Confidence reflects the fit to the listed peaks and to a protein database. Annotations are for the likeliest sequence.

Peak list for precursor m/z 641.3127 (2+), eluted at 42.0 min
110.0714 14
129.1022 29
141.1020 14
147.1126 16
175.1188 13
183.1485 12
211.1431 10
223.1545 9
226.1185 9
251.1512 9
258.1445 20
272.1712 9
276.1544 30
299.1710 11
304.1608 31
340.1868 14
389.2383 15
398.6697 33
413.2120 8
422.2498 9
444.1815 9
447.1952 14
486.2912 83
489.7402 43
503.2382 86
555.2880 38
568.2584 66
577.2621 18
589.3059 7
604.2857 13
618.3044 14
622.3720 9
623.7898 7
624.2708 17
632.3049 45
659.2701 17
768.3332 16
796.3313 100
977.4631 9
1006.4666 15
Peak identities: y1 at 147.1126, y2 at 276.1544, y3 at 389.2383, y4 at 486.2912, y9 2+ at 555.2880, b3 at 444.1815, b5 at 659.2701, b6 at 796.3313, b6 2+ at 398.6697, b7 2+ at 447.1952, b8 at 1006.4666, b9 2+ at 568.2584, y1-H2O at 129.1022, y2-H2O at 258.1445, a6 at 768.3332, precursor-H2O 2+ at 632.3049, PI-CO internal at 183.1485, PI internal at 211.1431, PIE internal at 340.1868, imm H at 110.0714
Suggested sequence: D[+57.0215]RDSQHPIEK (weak, 45%) / [+57.0215]-DRDSQHPIEK (weak, 40%)
Same sequence; the site is what is uncertain.
Observed mass: 1280.611 Da

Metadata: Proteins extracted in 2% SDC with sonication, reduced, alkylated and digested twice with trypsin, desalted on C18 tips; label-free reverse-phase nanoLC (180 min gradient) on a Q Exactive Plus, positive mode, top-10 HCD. Recorded for this sample: organism: Synechococcus; treatment: cyanophage infection. Digested with trypsin. Ions fragmented via HCD.